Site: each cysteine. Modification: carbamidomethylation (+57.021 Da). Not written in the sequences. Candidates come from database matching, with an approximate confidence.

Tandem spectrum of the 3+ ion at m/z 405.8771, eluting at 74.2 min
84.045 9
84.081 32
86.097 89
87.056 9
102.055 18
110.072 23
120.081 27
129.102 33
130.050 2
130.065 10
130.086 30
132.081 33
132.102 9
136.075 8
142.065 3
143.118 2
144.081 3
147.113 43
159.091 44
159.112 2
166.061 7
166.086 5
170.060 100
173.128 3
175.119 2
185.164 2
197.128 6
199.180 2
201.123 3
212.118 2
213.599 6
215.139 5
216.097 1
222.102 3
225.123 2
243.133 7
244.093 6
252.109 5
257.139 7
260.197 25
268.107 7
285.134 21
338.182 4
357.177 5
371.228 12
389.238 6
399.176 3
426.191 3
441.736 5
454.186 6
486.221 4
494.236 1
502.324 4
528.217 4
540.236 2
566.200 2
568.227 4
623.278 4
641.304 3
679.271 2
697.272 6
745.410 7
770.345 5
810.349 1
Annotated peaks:
147.113 → y1
260.197 → y2
389.238 → y3
502.324 → y4
745.410 → y6
441.736 → y7 2+
129.102 → y1-H2O
130.086 → y1-NH3
371.228 → y3-H2O
568.227 → b4-NH3
697.272 → b5-NH3
810.349 → b6-NH3
215.139 → int(EI-CO)
216.097 → int(NE-CO)
225.123 → int(EI-H2O)
243.133 → int(EI)
244.093 → int(NE)
252.109 → int(HN)
257.139 → int(FH-CO)
285.134 → int(FH)
357.177 → int(NEI)
399.176 → int(FHN)
486.221 → int(NEIE)
494.236 → int(HNEI)
528.217 → int(FHNE)
84.045 → Imm-E-H2O
84.081 → Imm-K-NH3
86.097 → Imm-L/I
87.056 → Imm-N
102.055 → Imm-E
110.072 → Imm-H
120.081 → Imm-F
159.091 → Imm-W
Peptide matches: {"WFHNEIEIK": "99%"}
Chemical formula: C58H82N14O15; Calculated mass: 1214.6084 Da; Mass error: +0.9 ppm; Matched intensity: 66%; Bonds covered: 6 of 8; Protein: Titin isoform X1 (ttn.1, A0AC58GHJ4); Location: 5969-5977; Order taken from the database: W1-F2, N4-E5

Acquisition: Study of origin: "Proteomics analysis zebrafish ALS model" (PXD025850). The material is from Danio rerio. Sample conditions: material: whole larvae; time: 6 days post fertilization. The peptides come from proteins digested with trypsin. Mass spectrometer: Q Exactive.